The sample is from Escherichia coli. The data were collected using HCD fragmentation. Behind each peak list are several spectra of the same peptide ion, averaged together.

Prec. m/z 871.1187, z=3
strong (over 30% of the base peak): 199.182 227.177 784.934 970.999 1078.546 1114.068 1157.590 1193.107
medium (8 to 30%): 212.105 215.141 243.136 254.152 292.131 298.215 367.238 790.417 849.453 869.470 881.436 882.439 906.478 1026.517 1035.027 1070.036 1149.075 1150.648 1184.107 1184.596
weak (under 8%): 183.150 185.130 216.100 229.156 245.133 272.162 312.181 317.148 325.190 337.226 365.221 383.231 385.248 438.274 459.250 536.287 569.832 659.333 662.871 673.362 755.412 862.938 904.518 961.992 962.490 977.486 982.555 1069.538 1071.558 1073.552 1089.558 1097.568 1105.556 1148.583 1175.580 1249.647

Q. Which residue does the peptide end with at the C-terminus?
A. That is arginine (R).

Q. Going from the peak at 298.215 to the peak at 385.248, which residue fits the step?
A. For a gap of 87.033, the match is serine (S), with residue mass 87.032.

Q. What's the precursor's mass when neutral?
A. Multiplying (m/z − 1.00728) by 3 gives a neutral mass of 2610.334 Da.

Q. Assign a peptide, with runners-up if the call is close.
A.
1. LLASASQENEPFWRLPLAEFHR - 99%

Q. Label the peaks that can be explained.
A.
312.181 y2
459.250 y3
659.333 y5
869.470 y7
982.555 y8
569.832 y9 2+
662.871 y10 2+
784.934 y12 2+
849.453 y13 2+
906.478 y14 2+
970.999 y15 2+
1035.027 y16 2+
1078.546 y17 2+
1114.068 y18 2+
1157.590 y19 2+
1193.107 y20 2+
1249.647 y21 2+
227.177 b2
298.215 b3
385.248 b4
961.992 y15-H2O 2+
962.490 y15-NH3 2+
1026.517 y16-NH3 2+
1069.538 y17-H2O 2+
1070.036 y17-NH3 2+
1105.556 y18-NH3 2+
1148.583 y19-H2O 2+
1149.075 y19-NH3 2+
1184.596 y20-NH3 2+
367.238 b4-H2O
438.274 b5-H2O
199.182 a2
185.130 LA internal
216.100 SQ internal
245.133 PF internal
254.152 LAS-H2O internal
272.162 LAS internal
317.148 ASAS internal

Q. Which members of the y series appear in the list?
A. y2, y3, y5, y7, y8, y9, y10, y12, y13, y14, y15, y16, y17, y18, y19, y20 and y21.